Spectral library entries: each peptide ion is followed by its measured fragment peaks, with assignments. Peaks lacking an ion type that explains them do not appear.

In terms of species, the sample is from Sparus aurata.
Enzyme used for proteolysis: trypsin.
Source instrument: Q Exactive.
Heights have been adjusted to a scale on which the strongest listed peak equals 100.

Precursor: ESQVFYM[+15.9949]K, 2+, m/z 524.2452
1) 84.045 [64%] = imm. E-H2O
2) 84.081 [39%] = imm. K-NH3
3) 101.071 [100%] = imm. Q
4) 102.055 [49%] = a_1
5) 104.053 [17%] = imm. M
6) 120.080 [24%] = imm. F
7) 129.102 [52%] = y_1-H2O
8) 130.086 [29%] = y_1-NH3
9) 136.075 [30%] = imm. Y
10) 147.112 [57%] = y_1
11) 189.086 [15%] = a_2
12) 199.070 [23%] = b_2-H2O
13) 230.149 [24%] = y_2-CH4SO
14) 294.146 [53%] = y_2
15) 327.128 [69%] = b_3-H2O
16) 393.211 [23%] = y_3-CH4SO
17) 426.196 [12%] = b_4-H2O
18) 457.209 [42%] = y_3
19) 540.279 [44%] = y_4-CH4SO
20) 604.276 [50%] = y_4
21) 639.346 [17%] = y_5-CH4SO
22) 703.344 [20%] = y_5
Posterior probability: 99%

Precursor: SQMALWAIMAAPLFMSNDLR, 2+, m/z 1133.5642
1) 159.091 [11%] = imm. W
2) 175.118 [17%] = y_1
3) 185.127 [7%] = int(AL)
4) 199.070 [7%] = b_2-NH3
5) 211.143 [7%] = int(PL)
6) 216.097 [43%] = b_2
7) 288.201 [52%] = y_2
8) 316.167 [10%] = int(MAL)
9) 347.137 [20%] = b_3
10) 371.206 [9%] = int(ALW)
11) 418.173 [34%] = b_4
12) 442.242 [8%] = int(ALWA)
13) 531.258 [10%] = b_5
14) 573.285 [12%] = y_10-H2O++
15) 717.335 [19%] = b_6
16) 735.338 [8%] = y_6
17) 770.359 [10%] = b_7-H2O
18) 788.374 [26%] = b_7
19) 901.454 [16%] = b_8
20) 1075.529 [11%] = y_9-NH3
21) 1092.546 [100%] = y_9
22) 1163.586 [54%] = y_10
23) 1234.622 [62%] = y_11
24) 1365.659 [89%] = y_12
25) 1478.739 [37%] = y_13
26) 1479.749 [38%] = y_13 iso1
27) 1549.775 [43%] = y_14
28) 1735.854 [35%] = y_15
Posterior probability: 99%

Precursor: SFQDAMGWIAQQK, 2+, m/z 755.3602
1) 120.081 [100%] = imm. F
2) 129.102 [46%] = y_1-H2O
3) 130.086 [27%] = y_1-NH3
4) 147.112 [35%] = y_1
5) 159.091 [16%] = imm. W
6) 207.112 [59%] = a_2
7) 235.107 [11%] = b_2
8) 258.144 [36%] = y_2-NH3
9) 275.170 [14%] = y_2
10) 315.129 [14%] = int(QDA)
11) 385.219 [15%] = y_3-H2O
12) 386.202 [16%] = y_3-NH3
13) 474.266 [53%] = y_4
14) 549.232 [14%] = b_5
15) 587.348 [19%] = y_5
16) 773.427 [15%] = y_6
17) 830.451 [56%] = y_7
18) 961.487 [40%] = y_8
19) 1032.526 [14%] = y_9
20) 1147.550 [18%] = y_10
Posterior probability: 99%

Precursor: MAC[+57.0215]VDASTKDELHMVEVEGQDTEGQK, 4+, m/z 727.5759
1) 203.084 [56%] = b_2
2) 258.143 [34%] = y_2-NH3
3) 332.190 [43%] = y_3
4) 363.113 [47%] = b_3
5) 375.130 [32%] = int(C[+57.0215]VD)
6) 461.232 [20%] = y_4
7) 487.213 [21%] = y_9-H2O++
8) 562.280 [48%] = y_5
9) 677.307 [82%] = y_6
10) 729.814 [33%] = b_13++
11) 786.340 [18%] = b_14-H2O++
12) 788.337 [31%] = y_7-NH3
13) 793.852 [16%] = y_14++
14) 805.360 [20%] = y_7
15) 862.385 [100%] = y_8
16) 909.387 [45%] = b_16++
17) 958.927 [17%] = b_17++
18) 973.415 [21%] = y_9-H2O
19) 991.426 [51%] = y_9
20) 1090.494 [43%] = y_10
21) 1202.514 [17%] = y_11-NH3
22) 1219.536 [49%] = y_11
23) 1318.608 [33%] = y_12
Posterior probability: 99%